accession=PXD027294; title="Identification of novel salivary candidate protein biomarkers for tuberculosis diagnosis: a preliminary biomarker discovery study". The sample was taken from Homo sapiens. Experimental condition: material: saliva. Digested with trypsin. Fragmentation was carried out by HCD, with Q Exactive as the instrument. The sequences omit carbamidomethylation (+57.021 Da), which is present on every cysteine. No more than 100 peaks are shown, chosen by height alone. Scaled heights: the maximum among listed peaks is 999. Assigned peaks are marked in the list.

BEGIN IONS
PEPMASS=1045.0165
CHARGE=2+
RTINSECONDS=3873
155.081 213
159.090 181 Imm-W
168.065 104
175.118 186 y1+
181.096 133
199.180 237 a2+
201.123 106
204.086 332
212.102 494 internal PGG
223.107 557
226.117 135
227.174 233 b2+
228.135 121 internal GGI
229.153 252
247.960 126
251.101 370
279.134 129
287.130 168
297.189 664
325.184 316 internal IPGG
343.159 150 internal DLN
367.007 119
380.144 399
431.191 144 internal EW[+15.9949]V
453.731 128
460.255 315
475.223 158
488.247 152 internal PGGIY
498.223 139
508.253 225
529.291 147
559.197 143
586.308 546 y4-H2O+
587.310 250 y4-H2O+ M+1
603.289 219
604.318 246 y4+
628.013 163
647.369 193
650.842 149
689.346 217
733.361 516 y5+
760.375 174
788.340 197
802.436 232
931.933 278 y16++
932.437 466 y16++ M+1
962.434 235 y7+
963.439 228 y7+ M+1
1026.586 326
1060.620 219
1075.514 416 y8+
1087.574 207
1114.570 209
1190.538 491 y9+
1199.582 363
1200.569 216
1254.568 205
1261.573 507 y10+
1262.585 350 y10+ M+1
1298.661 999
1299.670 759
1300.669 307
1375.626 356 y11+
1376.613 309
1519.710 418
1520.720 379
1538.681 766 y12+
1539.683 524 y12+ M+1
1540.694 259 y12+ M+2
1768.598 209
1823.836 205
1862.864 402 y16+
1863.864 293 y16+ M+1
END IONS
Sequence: IIPGGIYNADLNDEW[+15.9949]VQR (0.70)